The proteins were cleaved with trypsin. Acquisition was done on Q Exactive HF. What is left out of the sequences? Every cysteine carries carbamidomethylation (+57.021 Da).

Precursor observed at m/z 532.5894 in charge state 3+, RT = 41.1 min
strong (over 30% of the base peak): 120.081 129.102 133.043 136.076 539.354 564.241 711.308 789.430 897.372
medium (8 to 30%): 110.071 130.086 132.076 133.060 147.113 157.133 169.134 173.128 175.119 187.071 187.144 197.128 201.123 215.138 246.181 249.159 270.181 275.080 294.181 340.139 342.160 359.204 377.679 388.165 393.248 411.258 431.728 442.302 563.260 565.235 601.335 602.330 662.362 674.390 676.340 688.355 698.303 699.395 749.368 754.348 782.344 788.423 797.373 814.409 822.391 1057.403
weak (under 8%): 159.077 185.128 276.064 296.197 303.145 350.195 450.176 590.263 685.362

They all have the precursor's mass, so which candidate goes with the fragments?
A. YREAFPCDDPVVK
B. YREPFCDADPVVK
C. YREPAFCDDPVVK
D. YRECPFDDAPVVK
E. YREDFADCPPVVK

Choose E, YREDFADCPPVVK. Matched b and y ions: 4 for A, 4 for B, 4 for C, 4 for D and 13 for E.

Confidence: 99%
Peak annotations: 120.081 imm. F, 129.102 y1-H2O, 130.086 y1-NH3, 133.043 imm. C(cam), 136.076 imm. Y, 147.113 y1, 159.077 internal AD-CO, 169.134 internal PV-CO, 173.128 y3²⁺, 187.071 internal AD, 197.128 internal PV, 246.181 y2, 270.181 y5²⁺, 276.064 internal DC, 294.181 internal PPV, 296.197 internal PVV, 303.145 b2-NH3, 350.195 y6²⁺, 393.248 internal PPVV, 442.302 y4, 539.354 y5, 564.241 b4, 711.308 b5, 754.348 a6, 782.344 b6, 814.409 y7, 897.372 b7, 1057.403 b8